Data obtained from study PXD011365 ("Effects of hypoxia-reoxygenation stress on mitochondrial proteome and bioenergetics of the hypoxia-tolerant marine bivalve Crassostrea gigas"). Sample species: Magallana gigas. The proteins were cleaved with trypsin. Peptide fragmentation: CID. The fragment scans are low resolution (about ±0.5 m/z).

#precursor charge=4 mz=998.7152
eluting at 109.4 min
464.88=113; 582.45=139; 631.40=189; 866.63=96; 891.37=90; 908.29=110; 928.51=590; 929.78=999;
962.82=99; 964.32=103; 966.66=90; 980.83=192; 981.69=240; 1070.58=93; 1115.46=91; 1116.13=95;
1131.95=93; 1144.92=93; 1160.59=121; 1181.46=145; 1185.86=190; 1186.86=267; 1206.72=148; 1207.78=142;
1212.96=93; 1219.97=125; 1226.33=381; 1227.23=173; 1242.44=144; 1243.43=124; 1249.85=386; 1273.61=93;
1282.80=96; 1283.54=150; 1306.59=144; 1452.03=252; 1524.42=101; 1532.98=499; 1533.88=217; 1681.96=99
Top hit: LGGIIQPNDGNC[Carbamidomethyl]HLSPDGMYTESSNQDYPSISQVAVK (confidence 60%)
Fragment assignments: y6 (631.40); y9 (928.51); y9^2 (464.88); y11 (1206.72); b6 (582.45); b9 (908.29); b20^2 (1070.58); b22^2 (1185.86); b28^2 (1532.98); b9-NH3 (891.37); b23-H2O^2 (1219.97); y34-H2O^3 or b35^3 (1249.85)